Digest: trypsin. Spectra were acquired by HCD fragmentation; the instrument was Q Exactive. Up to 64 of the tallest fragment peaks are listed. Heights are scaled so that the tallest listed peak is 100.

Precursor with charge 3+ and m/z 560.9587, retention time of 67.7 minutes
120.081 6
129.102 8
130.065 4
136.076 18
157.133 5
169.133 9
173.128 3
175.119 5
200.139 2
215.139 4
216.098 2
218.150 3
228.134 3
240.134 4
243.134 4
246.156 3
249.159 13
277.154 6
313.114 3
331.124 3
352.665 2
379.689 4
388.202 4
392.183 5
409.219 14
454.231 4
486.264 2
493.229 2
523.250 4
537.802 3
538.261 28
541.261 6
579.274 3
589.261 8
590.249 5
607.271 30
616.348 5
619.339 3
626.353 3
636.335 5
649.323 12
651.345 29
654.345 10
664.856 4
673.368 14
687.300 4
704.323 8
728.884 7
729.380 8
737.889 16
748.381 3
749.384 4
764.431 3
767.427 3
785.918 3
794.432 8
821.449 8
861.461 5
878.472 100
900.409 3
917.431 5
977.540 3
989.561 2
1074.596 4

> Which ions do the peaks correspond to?
y_1 +R 175.119 | y_2 +A 246.156 | y_3 +Y 409.219 | y_4 +E 538.261 | y_5 +L 651.345 | y_6 +L 764.431 | y_7 +G 821.449 | y_8 +G 878.472 | y_9 +V 977.540 | y_10 +P 1074.596 | y_10^2 537.802 | b_2 +YL 277.154 | b_3 +N(+0.98) 392.183 | b_4 +T 493.229 | b_5 +N 607.271 | b_6 +P 704.323 | b_9 +VGG 917.431 | y_12-H2O^2 636.335 | b_5-H2O 589.261 | b_5-NH3 590.249 | b_6-NH3 687.300 | b_9-NH3 900.409 | a_2 249.159 | a_5 579.274 | int(LE-CO) 215.139 | int(TN) 216.098 | int(GGL) 228.134 | int(LE) 243.134 | int(N(+0.98)TN-H2O) 313.114 | int(N(+0.98)TN) 331.124 | imm. Y 136.076

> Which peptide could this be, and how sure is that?
YLN(+0.98)TNPVGGLLEYAR
Reliability: secure
Other contenders: none in contention

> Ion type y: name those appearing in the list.
y1, y2, y3, y4, y5, y6, y7, y8, y9 and y10.

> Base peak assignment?
What appears at m/z 878.472 is y_8, namely the last 8 residues (GGLLEYAR), charge 1+.

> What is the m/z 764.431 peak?
The signal at m/z 764.431 corresponds to y_6, namely the last 6 residues (LLEYAR), charge 1+.